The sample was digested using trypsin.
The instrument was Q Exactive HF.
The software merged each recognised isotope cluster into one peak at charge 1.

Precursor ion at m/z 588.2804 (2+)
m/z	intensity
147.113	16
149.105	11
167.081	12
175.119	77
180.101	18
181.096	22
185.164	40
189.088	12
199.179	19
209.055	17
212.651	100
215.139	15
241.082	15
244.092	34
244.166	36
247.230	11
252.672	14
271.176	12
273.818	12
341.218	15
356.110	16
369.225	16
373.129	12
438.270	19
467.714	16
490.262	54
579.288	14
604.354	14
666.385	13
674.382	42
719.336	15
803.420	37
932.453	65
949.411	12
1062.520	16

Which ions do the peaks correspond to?
175.12 is y1; 932.45 is y8; 490.26 is y4; 674.38 is y6; 803.42 is y7; 244.09 is b2; 356.11 is b3-17; 373.13 is b3

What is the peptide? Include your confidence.
DQEEALSLDR (0.99)

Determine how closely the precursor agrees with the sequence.
theoretical_mz=588.2806; error=-0.3 ppm.

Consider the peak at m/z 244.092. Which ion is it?
That peak, m/z 244.092, is b2: the first 2 residues (DQ), charge 1+.

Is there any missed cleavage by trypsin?
None present.